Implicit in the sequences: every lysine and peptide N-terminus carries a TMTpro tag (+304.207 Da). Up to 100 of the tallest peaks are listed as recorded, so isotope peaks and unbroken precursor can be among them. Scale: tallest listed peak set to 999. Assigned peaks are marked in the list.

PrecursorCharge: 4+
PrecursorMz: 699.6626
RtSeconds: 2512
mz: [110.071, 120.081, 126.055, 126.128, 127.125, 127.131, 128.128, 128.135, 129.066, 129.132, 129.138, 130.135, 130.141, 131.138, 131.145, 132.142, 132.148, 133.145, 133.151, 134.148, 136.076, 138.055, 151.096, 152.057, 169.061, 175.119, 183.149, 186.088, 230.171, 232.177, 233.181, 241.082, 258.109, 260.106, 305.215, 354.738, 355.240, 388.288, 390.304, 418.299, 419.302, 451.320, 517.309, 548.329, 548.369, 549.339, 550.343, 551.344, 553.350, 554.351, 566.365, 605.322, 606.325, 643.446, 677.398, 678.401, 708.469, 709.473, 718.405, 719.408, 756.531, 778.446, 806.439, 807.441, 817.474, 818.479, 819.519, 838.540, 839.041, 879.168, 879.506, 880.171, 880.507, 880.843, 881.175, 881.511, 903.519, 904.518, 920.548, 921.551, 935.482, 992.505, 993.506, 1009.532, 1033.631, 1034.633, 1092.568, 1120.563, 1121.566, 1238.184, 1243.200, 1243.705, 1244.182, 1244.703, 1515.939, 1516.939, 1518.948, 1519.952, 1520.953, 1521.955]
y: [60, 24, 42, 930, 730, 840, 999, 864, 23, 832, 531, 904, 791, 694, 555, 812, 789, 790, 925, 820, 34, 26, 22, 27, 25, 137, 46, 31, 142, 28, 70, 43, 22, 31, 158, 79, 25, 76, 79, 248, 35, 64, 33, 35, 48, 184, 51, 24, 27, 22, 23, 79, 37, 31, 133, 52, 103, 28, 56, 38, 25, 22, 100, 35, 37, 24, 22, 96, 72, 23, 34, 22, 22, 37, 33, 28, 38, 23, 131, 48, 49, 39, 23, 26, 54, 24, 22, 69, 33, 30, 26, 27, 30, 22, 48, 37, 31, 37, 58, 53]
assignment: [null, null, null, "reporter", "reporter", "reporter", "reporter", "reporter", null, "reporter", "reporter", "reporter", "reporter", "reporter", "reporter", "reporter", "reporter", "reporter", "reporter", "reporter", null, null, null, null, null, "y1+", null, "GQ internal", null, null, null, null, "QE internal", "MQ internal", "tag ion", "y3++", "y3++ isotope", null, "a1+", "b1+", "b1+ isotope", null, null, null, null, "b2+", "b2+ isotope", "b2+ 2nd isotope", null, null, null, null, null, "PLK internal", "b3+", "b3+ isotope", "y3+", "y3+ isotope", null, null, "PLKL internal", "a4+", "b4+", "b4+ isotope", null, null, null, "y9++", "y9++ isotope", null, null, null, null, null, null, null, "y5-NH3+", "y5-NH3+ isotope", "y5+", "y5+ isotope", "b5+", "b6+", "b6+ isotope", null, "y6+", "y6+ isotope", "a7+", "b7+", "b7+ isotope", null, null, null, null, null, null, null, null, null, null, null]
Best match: IMQEEGQPLKLPDTKR (firm)
Modifications: only the fixed ones
Elemental formula: C105[13C]21H214N26[15N]6O35S
Theoretical neutral mass: 2794.6197 Da
Precursor mass error: +0.6 ppm
Explained intensity: 89%
Bonds covered: 11 of 15
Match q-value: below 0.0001
Protein: PAT complex subunit CCDC47 (CCDC47, Q96A33)
Position in protein: 342-357
Observed mass: 2794.621 Da
Stretches of unproven order: P8-K10, P12-D13, T14-K15

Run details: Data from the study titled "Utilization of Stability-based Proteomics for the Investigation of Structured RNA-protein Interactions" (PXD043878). Organism(s): Homo sapiens. Conditions of this sample: strain: LNCaP; material: nuclear lysate. The proteins were cleaved with trypsin. Run on Orbitrap Exploris 480, fragmented with HCD.